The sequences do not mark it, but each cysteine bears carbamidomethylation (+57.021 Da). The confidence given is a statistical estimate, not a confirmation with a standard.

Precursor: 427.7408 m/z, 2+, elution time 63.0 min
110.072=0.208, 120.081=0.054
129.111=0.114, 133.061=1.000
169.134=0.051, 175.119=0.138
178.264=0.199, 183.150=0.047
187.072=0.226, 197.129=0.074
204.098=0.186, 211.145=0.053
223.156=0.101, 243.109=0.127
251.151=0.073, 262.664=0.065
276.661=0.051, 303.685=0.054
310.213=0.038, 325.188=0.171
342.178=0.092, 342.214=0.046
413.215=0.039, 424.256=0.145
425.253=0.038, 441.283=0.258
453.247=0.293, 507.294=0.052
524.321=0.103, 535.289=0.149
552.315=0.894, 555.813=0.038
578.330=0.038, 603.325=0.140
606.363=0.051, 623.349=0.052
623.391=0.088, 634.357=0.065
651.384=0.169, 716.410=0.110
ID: VPLNQVAN [firm, 99%]
Chemical formula: C37H63N11O12; Theoretical neutral mass: 853.4658 Da; Error: +1.5 ppm; Intensity explained: 69%; Backbone bonds with an ion: 6 of 7; Protein match: Ribosome-recycling factor (frr, Q2K8Y4); Residues: 50-57; Measured neutral mass: 853.467 Da; Peptide ends: one end was not made by the enzyme
Fragment ions: 133.061 -> y1; 204.098 -> y2; 197.129 -> b2; 310.213 -> b3; 424.256 -> b4; 552.315 -> b5; 651.384 -> b6; 187.072 -> y2-NH3; 413.215 -> y4-H2O; 535.289 -> b5-NH3; 634.357 -> b6-NH3; 169.134 -> a2; 524.321 -> a5; 623.391 -> a6; 183.150 -> internal PL-CO; 211.145 -> internal PL; 243.109 -> internal NQ; 325.188 -> internal PLN; 342.178 -> internal NQV; 453.247 -> internal PLNQ; 623.349 -> internal PLNQVA

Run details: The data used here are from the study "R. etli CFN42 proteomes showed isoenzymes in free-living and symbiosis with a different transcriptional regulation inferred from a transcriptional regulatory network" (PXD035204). organism=Rhizobium etli CFN 42. Sample details: strain: CFN42; material: free-living cells; setting: free-living culture; time: 6 h growth; medium: minimal medium with ammonium chloride and succinate. Protein cleavage by trypsin. Fragmentation was carried out by HCD, with LTQ as the instrument.